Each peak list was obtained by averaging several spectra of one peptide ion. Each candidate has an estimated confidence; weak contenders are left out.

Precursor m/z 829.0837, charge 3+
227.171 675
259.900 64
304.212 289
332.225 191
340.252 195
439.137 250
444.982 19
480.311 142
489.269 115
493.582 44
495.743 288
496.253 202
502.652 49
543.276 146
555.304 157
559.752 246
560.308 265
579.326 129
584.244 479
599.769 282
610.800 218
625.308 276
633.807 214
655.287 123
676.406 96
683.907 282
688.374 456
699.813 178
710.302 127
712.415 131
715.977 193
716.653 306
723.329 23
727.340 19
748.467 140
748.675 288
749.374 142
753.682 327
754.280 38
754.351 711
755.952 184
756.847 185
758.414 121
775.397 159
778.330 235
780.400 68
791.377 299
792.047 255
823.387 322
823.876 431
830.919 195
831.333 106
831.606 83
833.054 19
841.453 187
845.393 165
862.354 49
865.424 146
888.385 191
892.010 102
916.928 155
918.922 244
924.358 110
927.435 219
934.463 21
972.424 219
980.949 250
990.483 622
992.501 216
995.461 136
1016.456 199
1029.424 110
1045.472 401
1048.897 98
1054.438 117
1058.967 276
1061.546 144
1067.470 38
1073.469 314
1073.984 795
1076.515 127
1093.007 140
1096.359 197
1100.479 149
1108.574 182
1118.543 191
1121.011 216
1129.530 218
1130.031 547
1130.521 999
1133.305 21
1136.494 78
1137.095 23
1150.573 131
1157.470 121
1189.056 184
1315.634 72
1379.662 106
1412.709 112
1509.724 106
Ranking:
* LLLGGAQGMHGANFGAGASSQAADKR (confidence 99%)
Molecular formula: C104H169N35O34S | Theoretical neutral mass: 2484.2292 Da | Bond coverage: 18 of 25
Fragment assignments:
mz,ion
1130.521,y24++ isotope
1073.984,y23++ isotope
754.351,y16++
227.171,b2+
990.483,y10+
1130.031,y24++
688.374,y6+
753.682,y24+++
823.387,precursor-NH3+++
1073.469,y23++
791.377,y25+++
495.743,y10++
560.308,y5+
980.949,y20++
559.752,y12++
972.424,y20-NH3++
610.800,b13++
1121.011,y24-H2O++
496.253,y10++ isotope
1016.456,y21++
340.252,b3+
888.385,y18++
1118.543,y12+
841.453,b9+
845.393,y8-NH3+
775.397,y7+
916.928,y19++
543.276,y5-NH3+
1061.546,y11+
489.269,y4+
1379.662,y14+

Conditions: Organism of origin: Zea mays. For these spectra the fragmentation method was CID.